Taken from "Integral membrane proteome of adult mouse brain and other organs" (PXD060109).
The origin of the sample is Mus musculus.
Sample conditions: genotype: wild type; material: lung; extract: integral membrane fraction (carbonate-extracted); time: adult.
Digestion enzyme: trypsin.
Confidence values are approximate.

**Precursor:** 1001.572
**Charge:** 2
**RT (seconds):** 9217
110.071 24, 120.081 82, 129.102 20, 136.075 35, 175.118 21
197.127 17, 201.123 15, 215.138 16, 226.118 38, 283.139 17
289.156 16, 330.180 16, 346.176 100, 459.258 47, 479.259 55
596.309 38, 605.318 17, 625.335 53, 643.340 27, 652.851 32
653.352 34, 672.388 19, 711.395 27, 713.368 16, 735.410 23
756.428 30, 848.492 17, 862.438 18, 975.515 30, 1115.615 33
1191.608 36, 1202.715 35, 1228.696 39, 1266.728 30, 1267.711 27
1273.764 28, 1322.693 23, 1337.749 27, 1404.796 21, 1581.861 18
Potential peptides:
1. [+27.9949]-LFGLTTILSATALGFLAHK (prob. 0.40)
Observed mass: 2001.129 Da
What each peak is: Imm-H at 110.071, Imm-F at 120.081, y1-H2O at 129.102, b2 at 289.156, b3 at 346.176, b4 at 459.258, b6-H2O at 643.340, y6 at 672.388, b7-H2O at 756.428, y17-H2O++ at 848.492, y11 at 1115.615, y12 at 1228.696